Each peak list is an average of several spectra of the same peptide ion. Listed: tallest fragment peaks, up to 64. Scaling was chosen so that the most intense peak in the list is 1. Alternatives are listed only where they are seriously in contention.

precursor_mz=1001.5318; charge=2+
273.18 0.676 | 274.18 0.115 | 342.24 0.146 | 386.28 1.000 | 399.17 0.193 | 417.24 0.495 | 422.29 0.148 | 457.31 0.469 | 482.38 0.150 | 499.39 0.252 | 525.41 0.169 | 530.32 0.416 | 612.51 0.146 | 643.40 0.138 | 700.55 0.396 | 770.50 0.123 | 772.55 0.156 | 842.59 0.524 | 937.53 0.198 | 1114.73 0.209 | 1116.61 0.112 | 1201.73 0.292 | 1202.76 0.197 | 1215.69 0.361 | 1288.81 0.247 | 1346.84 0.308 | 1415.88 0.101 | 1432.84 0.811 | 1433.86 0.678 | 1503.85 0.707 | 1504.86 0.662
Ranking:
1. ISNALASGSSSNAAAAALLANK (probable, 90%)
Chemical formula: C83H144N26O31; Calculated monoisotopic mass: 2001.0491 Da; Bonds covered: 8 of 21
Peak identities: b4 = 386.28, b5-17 = 482.38, b5 = 499.39, y6-17 = 612.51, y7 = 700.55, y9 = 842.59, y12 = 1114.73, y13 = 1201.73, y13 isotope = 1202.76, y14 = 1288.81, y16-17 = 1415.88, y16 = 1432.84, y16 isotope = 1433.86, y17 = 1503.85, y17 isotope = 1504.86

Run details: Biological source: Zea mays. Precursors were fragmented using HCD. Fragment m/z values are accurate only to about 0.5.